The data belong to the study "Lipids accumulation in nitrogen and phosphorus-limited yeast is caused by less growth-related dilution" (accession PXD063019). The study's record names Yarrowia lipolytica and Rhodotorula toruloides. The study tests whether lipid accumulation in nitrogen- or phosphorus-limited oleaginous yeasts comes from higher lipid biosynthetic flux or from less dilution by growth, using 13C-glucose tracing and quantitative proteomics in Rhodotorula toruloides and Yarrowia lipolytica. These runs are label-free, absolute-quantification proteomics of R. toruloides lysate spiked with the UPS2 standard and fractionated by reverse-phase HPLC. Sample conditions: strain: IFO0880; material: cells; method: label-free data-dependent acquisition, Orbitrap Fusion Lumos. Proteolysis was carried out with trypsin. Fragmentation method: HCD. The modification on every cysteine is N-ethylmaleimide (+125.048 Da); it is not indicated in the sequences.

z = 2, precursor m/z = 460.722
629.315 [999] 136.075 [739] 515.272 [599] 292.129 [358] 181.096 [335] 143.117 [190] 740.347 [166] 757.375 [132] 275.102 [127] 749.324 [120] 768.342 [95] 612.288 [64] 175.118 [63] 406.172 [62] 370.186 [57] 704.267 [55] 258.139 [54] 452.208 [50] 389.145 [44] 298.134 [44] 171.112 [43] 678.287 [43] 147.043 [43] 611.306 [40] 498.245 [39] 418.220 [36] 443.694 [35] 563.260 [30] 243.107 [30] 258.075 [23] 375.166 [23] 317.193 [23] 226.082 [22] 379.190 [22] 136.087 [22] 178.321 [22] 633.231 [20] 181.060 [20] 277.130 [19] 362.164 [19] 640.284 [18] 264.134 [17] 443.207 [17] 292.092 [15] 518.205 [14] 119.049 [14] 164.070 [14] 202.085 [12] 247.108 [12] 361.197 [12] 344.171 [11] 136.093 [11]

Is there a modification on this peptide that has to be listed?
Nope.

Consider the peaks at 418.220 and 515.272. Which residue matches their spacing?
It works out to 97.052, which fits proline (P) (residue mass 97.053).

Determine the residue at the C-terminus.
Arginine, i.e. R.

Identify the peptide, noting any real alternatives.
YQNPGWR (99%)

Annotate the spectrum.
y5 629.315; immonium Y 136.075; y4 515.272; b2 292.129; y6-17 740.347; y6 757.375; b2-17 275.102; y5-17 612.288; y1 175.118; b3 406.172; y4^2 258.139; parent-17^2 452.208; b3-17 389.145; y4-17 498.245; y3 418.220; int QN 243.107; y6^2 379.190; a2 264.134; y2 361.197; y2-17 344.171

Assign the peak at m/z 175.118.
The peak at m/z 175.118 is the ion y1, which here means the last residue (R), charge 1+.

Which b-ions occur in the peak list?
b2 and b3.